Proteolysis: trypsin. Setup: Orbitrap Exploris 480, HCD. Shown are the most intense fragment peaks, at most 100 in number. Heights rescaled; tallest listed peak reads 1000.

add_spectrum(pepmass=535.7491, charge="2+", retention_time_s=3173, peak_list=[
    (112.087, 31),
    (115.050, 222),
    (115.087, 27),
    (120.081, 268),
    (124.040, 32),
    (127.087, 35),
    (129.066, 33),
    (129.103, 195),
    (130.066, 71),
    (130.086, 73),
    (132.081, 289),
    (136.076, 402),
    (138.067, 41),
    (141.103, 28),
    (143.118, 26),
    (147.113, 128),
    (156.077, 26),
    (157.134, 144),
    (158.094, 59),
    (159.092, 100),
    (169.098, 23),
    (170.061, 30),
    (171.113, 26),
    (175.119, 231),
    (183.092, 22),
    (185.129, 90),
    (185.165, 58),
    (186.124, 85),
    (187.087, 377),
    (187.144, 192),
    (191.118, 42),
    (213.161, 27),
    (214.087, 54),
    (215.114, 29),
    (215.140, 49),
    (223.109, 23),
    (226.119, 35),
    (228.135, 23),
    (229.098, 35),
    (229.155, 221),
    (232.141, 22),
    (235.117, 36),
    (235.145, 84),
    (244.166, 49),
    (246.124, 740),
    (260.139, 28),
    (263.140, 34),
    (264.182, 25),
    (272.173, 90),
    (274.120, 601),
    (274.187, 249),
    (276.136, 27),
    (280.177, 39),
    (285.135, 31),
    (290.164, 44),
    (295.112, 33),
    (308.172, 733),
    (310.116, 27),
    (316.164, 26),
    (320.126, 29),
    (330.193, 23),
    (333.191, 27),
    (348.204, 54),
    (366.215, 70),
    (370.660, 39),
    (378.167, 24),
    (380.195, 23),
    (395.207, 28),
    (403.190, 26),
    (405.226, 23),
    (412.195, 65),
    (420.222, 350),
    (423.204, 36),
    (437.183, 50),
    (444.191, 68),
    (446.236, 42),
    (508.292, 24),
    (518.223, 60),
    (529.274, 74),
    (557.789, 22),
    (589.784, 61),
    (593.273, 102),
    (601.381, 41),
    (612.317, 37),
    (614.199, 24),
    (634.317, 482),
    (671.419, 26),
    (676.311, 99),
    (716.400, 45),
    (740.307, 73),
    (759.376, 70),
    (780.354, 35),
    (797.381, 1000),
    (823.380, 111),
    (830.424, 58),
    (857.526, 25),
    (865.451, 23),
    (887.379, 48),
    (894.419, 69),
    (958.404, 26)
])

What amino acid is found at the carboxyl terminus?
Arginine (R).

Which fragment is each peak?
{"y1 +R": 175.119, "y2 +G": 232.141, "y3 +T": 333.191, "y4 +S": 420.222, "y6 +VD": 634.317, "y7 +Y": 797.381, "b2 +SW": 274.120, "b3 +Y": 437.183, "y1-NH3": 158.094, "y2-NH3": 215.114, "y3-NH3": 316.164, "y5-NH3": 518.223, "y7-NH3": 780.354, "a2": 246.124, "int. YV-CO": 235.145, "int. YV": 263.140, "int. YVD": 378.167, "R-NH3 immonium": 112.087, "Y immonium": 136.076, "W immonium": 159.092}

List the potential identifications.
SWYVDSTGR
Match confidence: 99%

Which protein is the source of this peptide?
Aminopeptidase (APN, O76803), residues 167 to 175 (other genes whose proteins hold it: 2).

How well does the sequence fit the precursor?
Calc. m/z 535.7487, error +0.7 ppm.

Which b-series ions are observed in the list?
b2 and b3.

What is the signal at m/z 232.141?
m/z 232.141 corresponds to y2, i.e. the last 2 residues (GR), charge 1+.